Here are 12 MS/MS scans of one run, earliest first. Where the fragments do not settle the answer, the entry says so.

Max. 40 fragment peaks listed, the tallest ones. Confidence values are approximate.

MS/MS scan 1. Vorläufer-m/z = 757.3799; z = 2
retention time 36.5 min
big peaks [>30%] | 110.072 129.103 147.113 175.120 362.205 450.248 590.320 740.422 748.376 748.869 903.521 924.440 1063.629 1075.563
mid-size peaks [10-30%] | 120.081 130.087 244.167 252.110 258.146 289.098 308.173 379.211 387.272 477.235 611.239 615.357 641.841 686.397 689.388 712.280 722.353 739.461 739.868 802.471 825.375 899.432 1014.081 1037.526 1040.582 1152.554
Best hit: AC[Carbamidomethyl]GANHTLVLDSQK - 0.99
Formula: C62H104N20O22S
Error: +6.5 ppm
Share of listed intensity explained: 62%
Peaks accounted for: 110.072: imm H, 129.103: y1-H2O, 130.087: y1-NH3, 147.113: y1, 252.110: internal-NH, 258.146: y2-NH3, 289.098: b3, 362.205: y3, 477.235: y4, 590.320: y5, 611.239: b6, 641.841: y12++, 689.388: y6, 748.376: precursor-H2O++, 748.869: precursor-NH3++, 802.471: y7, 825.375: b8, 903.521: y8, 924.440: b9, 1037.526: b10, 1040.582: y9, 1152.554: b11

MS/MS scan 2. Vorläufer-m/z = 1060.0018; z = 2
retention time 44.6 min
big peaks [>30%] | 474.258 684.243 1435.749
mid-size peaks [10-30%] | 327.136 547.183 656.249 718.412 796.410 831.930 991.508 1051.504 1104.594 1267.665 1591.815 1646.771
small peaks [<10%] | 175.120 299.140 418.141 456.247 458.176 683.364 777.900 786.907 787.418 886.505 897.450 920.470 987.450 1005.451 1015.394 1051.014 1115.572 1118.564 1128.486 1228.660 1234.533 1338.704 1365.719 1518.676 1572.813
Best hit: C[Propionamide]NEEHPAYLASDEITTVR - 0.70; alternatively another sequence or form - 0.30
Peaks accounted for: 175.120: y1, 418.141: b3, 547.183: b4, 656.249: a5, 684.243: b5, 718.412: y6, 777.900: y14-H2O++, 786.907: y14++, 920.470: y8, 991.508: y9, 1015.394: b8, 1104.594: y10, 1128.486: b9, 1267.665: y11, 1338.704: y12, 1435.749: y13, 1572.813: y14

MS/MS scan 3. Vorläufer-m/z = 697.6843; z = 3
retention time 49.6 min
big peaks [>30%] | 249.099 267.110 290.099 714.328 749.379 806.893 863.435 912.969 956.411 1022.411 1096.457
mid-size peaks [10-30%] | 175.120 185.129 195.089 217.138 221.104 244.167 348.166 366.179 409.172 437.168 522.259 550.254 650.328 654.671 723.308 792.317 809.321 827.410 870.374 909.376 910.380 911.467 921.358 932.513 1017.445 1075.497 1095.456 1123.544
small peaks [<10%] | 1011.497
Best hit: EHVIDAFRPDVTSSSFQR - 0.90
Formula: C91H139N27O30
Error: +6.2 ppm
Share of listed intensity explained: 49%
Peaks accounted for: 175.120: y1, 249.099: b2-H2O, 267.110: b2, 348.166: b3-H2O, 366.179: b3, 409.172: internal-SSSF, 654.671: y17+++, 749.379: y13++, 806.893: y14++, 863.435: y15++, 911.467: y8, 912.969: y16++, 1123.544: y10

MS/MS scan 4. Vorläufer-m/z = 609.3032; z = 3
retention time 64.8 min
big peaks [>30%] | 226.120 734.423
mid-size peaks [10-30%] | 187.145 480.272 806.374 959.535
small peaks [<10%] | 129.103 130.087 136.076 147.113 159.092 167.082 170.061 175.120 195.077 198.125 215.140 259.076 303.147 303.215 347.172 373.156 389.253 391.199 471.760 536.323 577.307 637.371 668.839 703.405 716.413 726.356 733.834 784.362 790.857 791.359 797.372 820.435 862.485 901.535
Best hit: no peptide assigned

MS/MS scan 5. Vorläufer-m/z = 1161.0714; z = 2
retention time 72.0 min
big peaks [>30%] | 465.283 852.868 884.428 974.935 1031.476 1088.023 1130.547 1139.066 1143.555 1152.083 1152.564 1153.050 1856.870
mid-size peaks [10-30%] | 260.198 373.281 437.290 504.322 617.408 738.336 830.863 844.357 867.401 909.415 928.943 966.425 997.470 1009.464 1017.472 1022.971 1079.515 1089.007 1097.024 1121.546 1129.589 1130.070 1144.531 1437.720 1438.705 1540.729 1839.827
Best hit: IITHPNFNGNTLDNDIMLIK + a calcium ion in place of two protons (+37.947 Da) (site open) - 0.40; alternatively another sequence or form - 0.60
Peaks accounted for: 260.198: y2, 373.281: y3, 437.290: a4, 465.283: b4, 504.322: y4, 617.408: y5, 738.336: b13++, 844.357: b15-NH3++, 852.868: b15++, 909.415: b16++, 928.943: y16++, 966.425: b17-NH3++, 974.935: b17++, 997.470: y17++, 1022.971: b18-NH3++, 1031.476: b18++, 1079.515: b19-NH3++, 1088.023: b19++, 1152.564: precursor-NH3++, 1839.827: y16-NH3, 1856.870: y16

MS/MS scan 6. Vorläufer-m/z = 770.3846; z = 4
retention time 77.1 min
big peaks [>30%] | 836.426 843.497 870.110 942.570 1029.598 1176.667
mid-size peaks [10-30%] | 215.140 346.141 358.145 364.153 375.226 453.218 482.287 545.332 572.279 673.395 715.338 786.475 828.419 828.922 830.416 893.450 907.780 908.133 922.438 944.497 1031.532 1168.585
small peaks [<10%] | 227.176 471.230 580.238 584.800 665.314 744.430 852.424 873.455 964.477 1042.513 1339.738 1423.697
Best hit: C[Pyro-carbamidomethyl]LTLTPRPATEAELLTC[Carbamidomethyl]HSAEYVGHLR - 0.40; alternatively another sequence or form - 0.60
Peaks accounted for: 215.140: internal-LT, 227.176: internal-LL, 346.141: internal-AEY-H2O, 358.145: b3, 364.153: internal-AEY, 453.218: b4-H2O, 471.230: b4, 482.287: y4, 572.279: b5, 584.800: y10++, 715.338: y12++, 744.430: y6, 828.419: y14++, 828.922: y14++ M+1, 836.426: y22+++, 870.110: y23+++, 873.455: y7, 944.497: y8, 1031.532: y9, 1168.585: y10, 1423.697: b13

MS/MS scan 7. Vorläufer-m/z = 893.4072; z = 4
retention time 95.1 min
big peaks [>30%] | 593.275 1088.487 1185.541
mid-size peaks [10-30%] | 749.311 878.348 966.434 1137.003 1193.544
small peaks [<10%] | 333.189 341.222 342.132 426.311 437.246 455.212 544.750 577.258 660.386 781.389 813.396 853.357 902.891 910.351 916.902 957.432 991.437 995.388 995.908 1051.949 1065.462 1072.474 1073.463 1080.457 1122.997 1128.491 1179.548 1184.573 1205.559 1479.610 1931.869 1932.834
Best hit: LGLGIDEDEVAAEEPNAAVPDEIPPLEGDEDASR, carrying a calcium ion in place of two protons (+37.947 Da) at an undetermined site - 0.40; alternatively another sequence or form - 0.60
Peaks accounted for: 333.189: y3, 341.222: b4, 342.132: internal-PDE, 455.212: internal-PDEI, 544.750: y10++, 577.258: y5, 593.275: y11++, 749.311: y7, 813.396: b8, 878.348: y8, 991.437: y9, 1088.487: y10, 1185.541: y11, 1479.610: b14, 1931.869: b19

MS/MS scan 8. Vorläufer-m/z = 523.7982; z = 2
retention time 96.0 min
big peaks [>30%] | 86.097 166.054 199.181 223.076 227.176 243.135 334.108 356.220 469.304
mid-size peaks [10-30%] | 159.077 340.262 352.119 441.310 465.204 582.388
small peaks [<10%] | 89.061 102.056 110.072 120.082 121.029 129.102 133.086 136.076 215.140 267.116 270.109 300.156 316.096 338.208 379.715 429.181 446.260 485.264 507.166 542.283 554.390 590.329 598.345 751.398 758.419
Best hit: IILEIIEGM[Oxidation] - 0.99
Formula: C47H83N9O15S
Error: +8.5 ppm
Share of listed intensity explained: 87%
Peaks accounted for: 86.097: imm L/I, 102.056: imm E, 159.077: y2-CH4SO, 166.054: y1, 199.181: a2, 215.140: internal-LE-CO, 223.076: y2, 227.176: b2, 243.135: internal-LE, 300.156: internal-IEG, 334.108: y3-H2O, 338.208: internal-ILE-H2O, 340.262: b3, 352.119: y3, 356.220: internal-ILE, 441.310: a4, 465.204: y4, 469.304: b4, 485.264: internal-EIIE, 554.390: a5, 582.388: b5

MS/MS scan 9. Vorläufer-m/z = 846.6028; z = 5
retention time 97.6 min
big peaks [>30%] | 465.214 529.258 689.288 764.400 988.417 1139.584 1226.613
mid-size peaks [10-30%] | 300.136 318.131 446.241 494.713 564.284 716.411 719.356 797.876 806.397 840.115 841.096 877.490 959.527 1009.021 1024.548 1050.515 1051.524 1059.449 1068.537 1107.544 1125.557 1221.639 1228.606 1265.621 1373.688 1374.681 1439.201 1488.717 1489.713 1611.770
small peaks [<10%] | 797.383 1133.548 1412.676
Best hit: ESVNSHVTTLGPQNFPANDKEPWLVDFFAPW[Oxidation]C[Carbamidomethyl]PPC[Carbamidomethyl]R - 0.35; alternatively ESVNSHVTTLGPQNFPANDKEPWLVDFFAP[Oxidation]WC[Carbamidomethyl]PPC[Carbamidomethyl]R - 0.05; alternatively another sequence or form - 0.60
Peaks accounted for, assuming the first: 300.136: internal-PW[Oxidation], 494.713: y7++, 529.258: y4, 689.288: y5, 797.383: b15-H2O++, 797.876: b15-NH3++, 806.397: b15++, 988.417: y7, 1059.449: y8, 1068.537: b10, 1107.544: b11-H2O, 1125.557: b11, 1133.548: b21++, 1611.770: b15

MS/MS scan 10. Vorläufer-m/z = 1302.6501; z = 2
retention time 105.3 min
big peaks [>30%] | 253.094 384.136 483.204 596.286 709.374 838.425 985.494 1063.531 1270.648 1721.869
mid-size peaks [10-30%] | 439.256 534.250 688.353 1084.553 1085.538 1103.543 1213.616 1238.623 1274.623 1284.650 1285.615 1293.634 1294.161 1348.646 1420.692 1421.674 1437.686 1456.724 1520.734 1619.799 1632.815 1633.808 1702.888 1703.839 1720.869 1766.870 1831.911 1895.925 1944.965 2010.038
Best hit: unassigned

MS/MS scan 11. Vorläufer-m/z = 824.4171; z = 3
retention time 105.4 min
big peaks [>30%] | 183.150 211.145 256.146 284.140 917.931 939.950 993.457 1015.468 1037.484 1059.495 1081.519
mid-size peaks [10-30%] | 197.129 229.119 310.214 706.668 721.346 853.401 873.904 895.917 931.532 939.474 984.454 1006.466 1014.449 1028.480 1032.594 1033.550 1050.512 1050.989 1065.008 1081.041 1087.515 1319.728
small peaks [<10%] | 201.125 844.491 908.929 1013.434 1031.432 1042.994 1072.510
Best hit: no peptide assigned

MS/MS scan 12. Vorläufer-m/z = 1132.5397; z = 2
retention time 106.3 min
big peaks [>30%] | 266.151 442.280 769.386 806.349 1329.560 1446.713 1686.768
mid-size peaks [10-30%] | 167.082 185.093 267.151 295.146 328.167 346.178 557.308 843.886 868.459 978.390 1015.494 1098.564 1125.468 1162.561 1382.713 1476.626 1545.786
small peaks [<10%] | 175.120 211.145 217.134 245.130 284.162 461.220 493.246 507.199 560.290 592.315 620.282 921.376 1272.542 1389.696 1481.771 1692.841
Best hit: FFPSVPLFGFFGN[Deamidated]GEIGC[Carbamidomethyl]DR - 0.99
Formula: C107H146N24O29S
Error: +10.6 ppm
Share of listed intensity explained: 60%
Peaks accounted for: 167.082: internal-PS-H2O, 175.120: y1, 185.093: internal-PS, 211.145: internal-PL, 217.134: internal-FP-CO, 245.130: internal-FP, 266.151: internal-PSV-H2O, 267.151: a2, 284.162: internal-PSV, 295.146: b2, 461.220: b4-H2O, 507.199: y4, 560.290: b5-H2O, 620.282: y5, 806.349: y7, 843.886: y15++, 921.376: y8, 978.390: y9, 1125.468: y10, 1272.542: y11, 1329.560: y12, 1476.626: y13, 1686.768: y15

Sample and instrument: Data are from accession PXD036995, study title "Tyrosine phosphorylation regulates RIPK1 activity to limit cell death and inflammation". The sample under study is from Homo sapiens. Recorded for this sample: strain: HEK293T; material: cells; genotype: overexpression of Flag-tagged human RIPK1; treatment: anti-Flag pull-down of Flag-RIPK1; extract: anti-Flag immunoprecipitate, in-gel tryptic digest. Peptides were generated by digestion with trypsin. Instrument = Orbitrap Fusion; fragmentation = HCD.